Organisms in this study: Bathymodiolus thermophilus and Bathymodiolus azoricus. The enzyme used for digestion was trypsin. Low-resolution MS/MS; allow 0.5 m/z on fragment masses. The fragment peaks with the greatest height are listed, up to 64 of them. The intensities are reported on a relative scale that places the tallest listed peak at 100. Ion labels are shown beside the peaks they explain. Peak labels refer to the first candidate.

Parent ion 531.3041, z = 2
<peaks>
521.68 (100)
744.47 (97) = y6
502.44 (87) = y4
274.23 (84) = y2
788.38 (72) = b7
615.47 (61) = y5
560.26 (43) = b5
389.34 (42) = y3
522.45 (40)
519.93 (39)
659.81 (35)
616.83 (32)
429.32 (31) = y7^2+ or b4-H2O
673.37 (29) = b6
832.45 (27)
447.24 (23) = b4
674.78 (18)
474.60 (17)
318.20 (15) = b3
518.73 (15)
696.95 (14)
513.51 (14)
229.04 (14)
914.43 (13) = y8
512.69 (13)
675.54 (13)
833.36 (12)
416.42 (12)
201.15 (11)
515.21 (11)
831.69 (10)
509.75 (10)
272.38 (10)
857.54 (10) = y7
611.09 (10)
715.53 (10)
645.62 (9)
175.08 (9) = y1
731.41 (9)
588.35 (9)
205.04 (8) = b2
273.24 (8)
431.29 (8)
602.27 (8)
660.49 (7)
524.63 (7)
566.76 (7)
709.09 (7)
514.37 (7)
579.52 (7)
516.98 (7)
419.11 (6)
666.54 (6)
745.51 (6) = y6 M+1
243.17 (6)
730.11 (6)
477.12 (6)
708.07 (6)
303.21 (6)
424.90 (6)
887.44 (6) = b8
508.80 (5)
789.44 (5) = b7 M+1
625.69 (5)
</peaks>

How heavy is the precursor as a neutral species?
1060.594 Da, the result of (m/z minus 1.00728) times 2.

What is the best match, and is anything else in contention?
FGIEIIDVR
Probability: 99%

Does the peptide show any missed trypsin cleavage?
None were missed.

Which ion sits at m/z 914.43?
The ion y8 accounts for m/z 914.43: the last 8 residues (GIEIIDVR), charge 1+.

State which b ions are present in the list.
b2, b3, b4, b5, b6, b7 and b8.